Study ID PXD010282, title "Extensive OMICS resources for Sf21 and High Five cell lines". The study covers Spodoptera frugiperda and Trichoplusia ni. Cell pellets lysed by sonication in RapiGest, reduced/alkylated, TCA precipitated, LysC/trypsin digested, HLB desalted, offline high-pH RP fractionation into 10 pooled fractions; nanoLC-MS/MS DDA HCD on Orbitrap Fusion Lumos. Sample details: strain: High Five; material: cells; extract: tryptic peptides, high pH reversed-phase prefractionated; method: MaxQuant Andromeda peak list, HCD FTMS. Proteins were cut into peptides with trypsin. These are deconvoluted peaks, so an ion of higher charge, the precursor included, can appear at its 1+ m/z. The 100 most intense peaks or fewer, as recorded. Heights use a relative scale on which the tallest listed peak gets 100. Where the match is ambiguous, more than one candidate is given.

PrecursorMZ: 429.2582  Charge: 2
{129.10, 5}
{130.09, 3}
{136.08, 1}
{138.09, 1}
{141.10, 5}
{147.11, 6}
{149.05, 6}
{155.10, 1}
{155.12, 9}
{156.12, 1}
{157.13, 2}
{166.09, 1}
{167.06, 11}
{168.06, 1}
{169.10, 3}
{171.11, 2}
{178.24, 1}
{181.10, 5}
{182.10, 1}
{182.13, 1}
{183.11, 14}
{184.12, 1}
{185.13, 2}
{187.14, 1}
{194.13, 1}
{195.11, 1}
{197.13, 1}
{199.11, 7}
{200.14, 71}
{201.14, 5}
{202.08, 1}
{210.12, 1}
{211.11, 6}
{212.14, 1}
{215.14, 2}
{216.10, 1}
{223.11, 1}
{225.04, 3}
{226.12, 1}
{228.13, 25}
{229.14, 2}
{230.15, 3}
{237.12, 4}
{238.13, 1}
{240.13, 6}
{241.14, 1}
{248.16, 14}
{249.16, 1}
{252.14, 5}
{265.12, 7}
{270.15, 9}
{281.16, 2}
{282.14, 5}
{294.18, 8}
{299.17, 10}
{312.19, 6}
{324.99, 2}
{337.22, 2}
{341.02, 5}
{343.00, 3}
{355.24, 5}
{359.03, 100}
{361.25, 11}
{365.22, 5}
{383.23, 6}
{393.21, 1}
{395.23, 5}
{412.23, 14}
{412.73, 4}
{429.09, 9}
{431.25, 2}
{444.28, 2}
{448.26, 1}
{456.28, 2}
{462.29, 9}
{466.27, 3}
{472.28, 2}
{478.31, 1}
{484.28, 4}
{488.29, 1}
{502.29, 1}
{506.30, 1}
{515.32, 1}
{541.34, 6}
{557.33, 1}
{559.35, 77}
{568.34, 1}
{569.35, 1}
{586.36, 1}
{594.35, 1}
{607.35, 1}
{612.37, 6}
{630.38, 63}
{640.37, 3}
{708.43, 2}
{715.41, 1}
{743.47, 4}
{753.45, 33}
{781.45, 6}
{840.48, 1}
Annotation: 147.11 (y1), 248.16 (y2), 361.25 (y3), 462.29 (y4), 559.35 (y5), 630.38 (y6), 743.47 (y7), 228.13 (b2), 299.17 (b3), 129.10 (y1-18), 130.09 (y1-17), 230.15 (y2-18), 444.28 (y4-18), 541.34 (y5-18), 612.37 (y6-18), 210.12 (b2-18), 211.11 (b2-17), 281.16 (b3-18), 282.14 (b3-17), 200.14 (a2), 141.10 (int(AP-28)), 157.13 (int(LA-28)), 169.10 (int(AP)), 171.11 (int(PT-28)), 181.10 (int(PT-18)), 185.13 (int(LA)), 187.14 (int(TI-28)), 197.13 (int(TI-18)), 199.11 (int(PT)), 215.14 (int(TI)), 252.14 (int(APT-18)), 270.15 (int(APT)), 294.18 (int(PTI-18)), 312.19 (int(PTI)), 383.23 (int(LAPT)), 182.10 (int(PT-18) iso1), 201.14 (a2 iso1), 229.14 (b2 iso1), 249.16 (y2 iso1)
Proposed sequence: NLAPTITK
Estimated probability: 99%
Formula: C38H68N10O12 | Calculated monoisotopic mass: 856.5018 Da | Error: +0.0 ppm | Matched intensity: 58% | Backbone bonds with an ion: 7 of 7 | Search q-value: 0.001 | Measured neutral mass: 856.502 Da | Order not shown by the fragments: none